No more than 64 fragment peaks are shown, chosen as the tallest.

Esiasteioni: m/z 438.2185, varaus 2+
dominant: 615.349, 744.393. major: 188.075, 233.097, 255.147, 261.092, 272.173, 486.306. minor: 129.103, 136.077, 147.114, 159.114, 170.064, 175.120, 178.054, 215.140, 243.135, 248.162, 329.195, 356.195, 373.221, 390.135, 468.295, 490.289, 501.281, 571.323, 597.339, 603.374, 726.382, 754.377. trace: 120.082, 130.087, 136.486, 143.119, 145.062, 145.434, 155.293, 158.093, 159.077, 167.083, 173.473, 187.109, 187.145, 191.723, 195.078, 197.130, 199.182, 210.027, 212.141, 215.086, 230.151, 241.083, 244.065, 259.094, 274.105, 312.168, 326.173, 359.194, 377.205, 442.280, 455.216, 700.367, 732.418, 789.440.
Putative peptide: MEELTPR
Confidence: 99%
Close rivals: none
Chemical formula: C36H62N10O13S | Theoretical neutral mass: 874.4219 Da | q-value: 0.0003 | Observed mass: 874.422 Da | Order not shown by the fragments: none
Ion assignments: 158.093 = y1-NH3+, 175.120 = y1+, 187.145 = int LT-CO, 197.130 = int LT-H2O, 215.140 = int LT, 233.097 = a2+, 241.083 = int EE-H2O, 243.135 = int EL, 255.147 = y2-NH3+, 259.094 = int EE, 261.092 = b2+, 272.173 = y2+, 356.195 = y3-NH3+, 373.221 = y3+, 390.135 = b3+, 468.295 = y4-H2O+, 486.306 = y4+, 597.339 = y5-H2O+, 615.349 = y5+, 726.382 = y6-H2O+, 744.393 = y6+

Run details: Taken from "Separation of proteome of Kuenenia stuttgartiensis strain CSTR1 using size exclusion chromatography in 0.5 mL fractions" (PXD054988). Species of origin: Candidatus Kuenenia stuttgartensis. Sample conditions: run type: fraction series; strain: CSTR1; material: cell extract; extract: size exclusion fraction F3 (0.5 mL); fraction: F3. The peptides result from digestion with trypsin. Spectra were acquired by HCD fragmentation; the instrument was Orbitrap Fusion.